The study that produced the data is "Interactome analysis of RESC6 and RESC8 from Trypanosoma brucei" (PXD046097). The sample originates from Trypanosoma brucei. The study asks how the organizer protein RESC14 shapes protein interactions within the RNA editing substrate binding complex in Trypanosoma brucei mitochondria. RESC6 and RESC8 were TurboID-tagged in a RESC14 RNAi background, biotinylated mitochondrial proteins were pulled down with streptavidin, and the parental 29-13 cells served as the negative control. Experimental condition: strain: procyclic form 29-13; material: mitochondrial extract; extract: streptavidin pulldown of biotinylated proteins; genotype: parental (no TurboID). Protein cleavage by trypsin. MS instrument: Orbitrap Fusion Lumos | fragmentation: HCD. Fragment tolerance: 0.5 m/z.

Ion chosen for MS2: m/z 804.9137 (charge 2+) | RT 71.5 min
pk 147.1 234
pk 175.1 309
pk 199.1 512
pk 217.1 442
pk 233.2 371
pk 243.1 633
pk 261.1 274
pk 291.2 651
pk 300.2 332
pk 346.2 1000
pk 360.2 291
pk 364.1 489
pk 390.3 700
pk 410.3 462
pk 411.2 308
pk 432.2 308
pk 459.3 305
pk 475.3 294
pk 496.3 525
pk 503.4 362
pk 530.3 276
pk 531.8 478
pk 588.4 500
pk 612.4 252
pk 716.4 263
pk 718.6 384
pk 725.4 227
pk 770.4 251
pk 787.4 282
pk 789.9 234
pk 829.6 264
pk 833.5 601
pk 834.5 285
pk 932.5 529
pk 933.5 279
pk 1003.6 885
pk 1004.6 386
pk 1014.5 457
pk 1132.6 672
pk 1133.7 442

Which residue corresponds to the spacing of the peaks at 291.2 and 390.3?
The observed gap, 99.1, agrees with the residue mass of valine (V), 99.1.

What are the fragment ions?
147.1	y1
291.2	y3
390.3	y4
503.4	y5
718.6	y7
833.5	y8
932.5	y9
1003.6	y10
1132.6	y11
217.1	b2
364.1	b3
199.1	b2-H2O
346.2	b3-H2O
459.3	b4-H2O
588.4	b5-H2O
834.5	y8 isotope
933.5	y9 isotope
1004.6	y10 isotope
1133.7	y11 isotope

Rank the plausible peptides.
ESFLEAVDNTLVGSK, 99%

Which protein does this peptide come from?
Zinc metallopeptidase, putative (Tb10.05.0230, Q388P7), residues 342 to 356.

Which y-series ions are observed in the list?
y1, y3, y4, y5, y7, y8, y9, y10 and y11.

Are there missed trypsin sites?
None present.